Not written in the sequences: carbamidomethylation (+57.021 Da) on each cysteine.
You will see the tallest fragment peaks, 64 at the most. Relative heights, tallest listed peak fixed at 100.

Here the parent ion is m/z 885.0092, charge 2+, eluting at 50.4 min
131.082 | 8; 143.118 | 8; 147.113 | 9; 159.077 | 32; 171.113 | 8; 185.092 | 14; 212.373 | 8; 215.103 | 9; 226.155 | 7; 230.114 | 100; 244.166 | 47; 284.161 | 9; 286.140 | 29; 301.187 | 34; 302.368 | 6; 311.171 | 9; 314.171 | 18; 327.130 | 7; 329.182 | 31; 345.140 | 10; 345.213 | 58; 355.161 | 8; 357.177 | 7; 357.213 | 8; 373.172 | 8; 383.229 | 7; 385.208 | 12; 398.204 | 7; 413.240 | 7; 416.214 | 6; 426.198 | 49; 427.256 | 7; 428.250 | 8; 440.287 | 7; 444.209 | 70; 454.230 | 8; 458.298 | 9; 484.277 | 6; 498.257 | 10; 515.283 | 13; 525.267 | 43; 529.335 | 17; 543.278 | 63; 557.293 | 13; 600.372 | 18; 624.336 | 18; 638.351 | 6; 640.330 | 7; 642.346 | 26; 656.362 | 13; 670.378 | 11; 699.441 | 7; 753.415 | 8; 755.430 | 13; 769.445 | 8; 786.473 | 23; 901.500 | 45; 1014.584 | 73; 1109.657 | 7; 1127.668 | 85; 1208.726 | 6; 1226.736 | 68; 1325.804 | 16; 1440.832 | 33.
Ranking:
1. SAAVDVVIIDSVAALTPK (confidence 99%)
PTMs: none | Elemental formula: C79H137N19O26 | Calculated monoisotopic mass: 1767.9982 Da | Precursor error: +3.2 ppm | Matched intensity: 88% | Bond coverage: 16 of 17 | Source protein: Protein RecA (recA, Q05358) | Position in protein: 135-152 | Protein's organism: Legionella pneumophila | Neutral mass: 1768.004 Da | Order taken from the database: S1-A2
Labelled peaks:
131.082 | 8 "a2"; 143.118 | 8 "internal AV-CO"; 147.113 | 9 "y1"; 159.077 | 32 "b2"; 171.113 | 8 "internal AV"; 185.092 | 14 "?"; 212.373 | 8 "?"; 215.103 | 9 "internal VD"; 226.155 | 7 "y2-H2O"; 230.114 | 100 "b3"; 244.166 | 47 "y2"; 284.161 | 9 "?"; 286.140 | 29 "internal AVD"; 301.187 | 34 "a4"; 302.368 | 6 "?"; 311.171 | 9 "b4-H2O"; 314.171 | 18 "internal VDV"; 327.130 | 7 "?"; 329.182 | 31 "b4"; 345.140 | 10 "?"; 345.213 | 58 "y3"; 355.161 | 8 "?"; 357.177 | 7 "internal AAVD"; 357.213 | 8 "internal AALT"; 373.172 | 8 "internal DSVA"; 383.229 | 7 "internal ALTP"; 385.208 | 12 "internal AVDV"; 398.204 | 7 "?"; 413.240 | 7 "internal VDVV"; 416.214 | 6 "a5"; 426.198 | 49 "b5-H2O"; 427.256 | 7 "internal DVVI"; 428.250 | 8 "?"; 440.287 | 7 "y4-H2O"; 444.209 | 70 "b5"; 454.230 | 8 "?"; 458.298 | 9 "y4"; 484.277 | 6 "?"; 498.257 | 10 "?"; 515.283 | 13 "a6"; 525.267 | 43 "b6-H2O"; 529.335 | 17 "y5"; 543.278 | 63 "b6"; 557.293 | 13 "?"; 600.372 | 18 "y6"; 624.336 | 18 "b7-H2O"; 638.351 | 6 "?"; 640.330 | 7 "?"; 642.346 | 26 "b7"; 656.362 | 13 "?"; 670.378 | 11 "?"; 699.441 | 7 "y7"; 753.415 | 8 "?"; 755.430 | 13 "b8"; 769.445 | 8 "y8-NH3"; 786.473 | 23 "y8"; 901.500 | 45 "y9"; 1014.584 | 73 "y10"; 1109.657 | 7 "y11-H2O"; 1127.668 | 85 "y11"; 1208.726 | 6 "y12-H2O"; 1226.736 | 68 "y12"; 1325.804 | 16 "y13"; 1440.832 | 33 "y14".

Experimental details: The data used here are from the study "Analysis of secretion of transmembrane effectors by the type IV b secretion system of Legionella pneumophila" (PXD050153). Material from Legionella pneumophila was analysed. Peptides were produced with trypsin as the protease. Spectra from Q Exactive, fragmentation method HCD.